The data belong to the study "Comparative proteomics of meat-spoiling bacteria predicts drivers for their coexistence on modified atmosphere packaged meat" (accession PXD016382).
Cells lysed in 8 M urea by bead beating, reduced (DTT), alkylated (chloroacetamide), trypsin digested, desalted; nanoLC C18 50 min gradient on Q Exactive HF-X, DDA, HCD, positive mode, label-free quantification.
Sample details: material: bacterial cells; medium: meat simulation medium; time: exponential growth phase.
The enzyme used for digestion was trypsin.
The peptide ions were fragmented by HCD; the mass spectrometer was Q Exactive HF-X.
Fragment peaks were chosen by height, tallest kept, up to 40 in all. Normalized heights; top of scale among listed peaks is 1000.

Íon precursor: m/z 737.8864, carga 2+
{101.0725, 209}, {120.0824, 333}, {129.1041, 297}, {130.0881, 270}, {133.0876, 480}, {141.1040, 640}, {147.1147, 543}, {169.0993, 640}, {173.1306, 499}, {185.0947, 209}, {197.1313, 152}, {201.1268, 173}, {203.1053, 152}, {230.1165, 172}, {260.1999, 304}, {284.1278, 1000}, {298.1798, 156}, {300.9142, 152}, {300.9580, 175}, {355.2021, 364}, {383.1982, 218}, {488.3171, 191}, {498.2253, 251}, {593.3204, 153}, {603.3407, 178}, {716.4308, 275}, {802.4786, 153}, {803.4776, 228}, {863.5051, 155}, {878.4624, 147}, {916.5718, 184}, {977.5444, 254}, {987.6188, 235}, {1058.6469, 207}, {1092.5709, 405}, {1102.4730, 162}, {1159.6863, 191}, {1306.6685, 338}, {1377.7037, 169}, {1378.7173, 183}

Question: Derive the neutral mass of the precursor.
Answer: Mass (neutral) 1473.758 Da, computed as (m/z − 1.00728) × 2.

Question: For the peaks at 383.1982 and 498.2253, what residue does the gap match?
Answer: Spacing 115.0271 -> aspartate (D), residue mass 115.0269.

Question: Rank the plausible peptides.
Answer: PADVDNFLDDIIK
Probability correct: 99%

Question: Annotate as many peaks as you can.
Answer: imm. F (120.0824) | y1-H2O (129.1041) | y1-NH3 (130.0881) | a2 (141.1040) | y1 (147.1147) | b2 (169.0993) | y2 (260.1999) | b3 (284.1278) | a4 (355.2021) | b4 (383.1982) | y4 (488.3171) | b5 (498.2253) | y5 (603.3407) | y6 (716.4308) | y7 (863.5051) | y8 (977.5444) | y9 (1092.5709) | b10 (1102.4730) | y11 (1306.6685) | y12 (1377.7037) | y12 13C (1378.7173)

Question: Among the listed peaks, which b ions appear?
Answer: b2, b3, b4, b5 and b10.